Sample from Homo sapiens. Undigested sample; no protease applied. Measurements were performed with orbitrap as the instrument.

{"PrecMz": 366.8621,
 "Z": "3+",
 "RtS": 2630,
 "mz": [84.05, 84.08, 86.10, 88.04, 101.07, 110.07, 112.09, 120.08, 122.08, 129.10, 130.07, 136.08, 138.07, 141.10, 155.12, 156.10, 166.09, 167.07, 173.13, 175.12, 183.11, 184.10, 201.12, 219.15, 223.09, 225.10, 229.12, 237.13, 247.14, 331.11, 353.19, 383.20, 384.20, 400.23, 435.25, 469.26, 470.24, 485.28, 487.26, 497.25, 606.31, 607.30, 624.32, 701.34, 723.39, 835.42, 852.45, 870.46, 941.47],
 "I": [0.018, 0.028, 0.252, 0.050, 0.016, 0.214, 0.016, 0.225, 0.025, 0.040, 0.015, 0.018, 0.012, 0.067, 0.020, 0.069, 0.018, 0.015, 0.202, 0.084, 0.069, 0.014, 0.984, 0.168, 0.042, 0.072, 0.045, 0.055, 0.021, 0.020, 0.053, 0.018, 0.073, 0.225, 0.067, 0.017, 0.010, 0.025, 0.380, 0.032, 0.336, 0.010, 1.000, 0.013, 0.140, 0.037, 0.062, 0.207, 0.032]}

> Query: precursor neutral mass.
Multiplying (m/z − 1.00728) by 3 gives a neutral mass of 1097.564 Da.

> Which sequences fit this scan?
- DIFVHSPQR	almost certain

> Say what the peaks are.
624.32 y5; 201.12 a2; 487.26 y4; 606.31 y5-H2O; 86.10 imm. L/I; 120.08 imm. F; 400.23 y3; 110.07 imm. H; 870.46 y7; 219.15 internal FV-CO; 723.39 y6; 175.12 y1; 384.20 internal FVH; 225.10 internal HS; 852.45 y7-H2O; 237.13 internal VH; 353.19 y6-H2O^2; 88.04 a1; 229.12 b2; 247.14 internal FV; 383.20 y3-NH3; 84.05 imm. Q-NH3; 469.26 y4-H2O; 112.09 imm. R-NH3; 101.07 imm. Q; 470.24 y4-NH3; 607.30 y5-NH3

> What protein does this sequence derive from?
Signal-induced proliferation-associated 1-like protein 2 (SIPA1L2, Q9P2F8), residues 143 to 151.

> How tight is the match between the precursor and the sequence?
The expected m/z is 366.8612, making the error +2.4 ppm.

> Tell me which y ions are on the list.
y1, y3, y4, y5, y6 and y7.

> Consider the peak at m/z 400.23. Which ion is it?
The ion y3 accounts for m/z 400.23: the last 3 residues (PQR), charge 1+.